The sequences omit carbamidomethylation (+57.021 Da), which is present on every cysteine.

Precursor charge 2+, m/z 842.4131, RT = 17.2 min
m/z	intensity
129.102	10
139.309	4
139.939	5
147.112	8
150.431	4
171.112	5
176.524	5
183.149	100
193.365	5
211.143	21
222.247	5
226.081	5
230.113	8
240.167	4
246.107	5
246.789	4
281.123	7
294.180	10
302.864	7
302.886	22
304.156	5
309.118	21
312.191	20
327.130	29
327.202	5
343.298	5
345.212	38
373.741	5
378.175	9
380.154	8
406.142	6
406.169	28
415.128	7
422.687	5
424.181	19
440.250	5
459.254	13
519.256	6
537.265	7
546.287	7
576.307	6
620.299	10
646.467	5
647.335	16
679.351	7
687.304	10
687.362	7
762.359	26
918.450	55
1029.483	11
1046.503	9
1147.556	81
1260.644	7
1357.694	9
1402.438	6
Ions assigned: 147.112: y1 +K | 345.212: y3 +PT | 459.254: y4 +N | 546.287: y5 +S | 647.335: y6 +T | 762.359: y7 +D | 918.450: y9 +GV | 1046.503: y10 +Q | 1147.556: y11 +T | 1260.644: y12 +I | 1357.694: y13 +P | 679.351: y13(2+) | 226.081: b3 +AN[Ammonia-loss]G | 327.130: b4 +T | 424.181: b5 +P | 537.265: b6 +I | 129.102: y1-H2O | 327.202: y3-H2O | 1029.483: y10-NH3 | 309.118: b4-H2O | 406.169: b5-H2O | 519.256: b6-H2O | 620.299: b7-H2O | 183.149: int(PI-CO) | 211.143: int(PI) | 230.113: int(TQ) | 294.180: int(TPI-H2O) | 312.191: int(TPI) | 440.250: int(PITQ)
Possible sequences:
- AN[Ammonia-loss]GTPITQGVDTSNPTK | 70%

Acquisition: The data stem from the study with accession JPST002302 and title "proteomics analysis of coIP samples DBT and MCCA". The sample was obtained from Mus musculus. Enzyme used for proteolysis: trypsin. Setup: Q Exactive, HCD.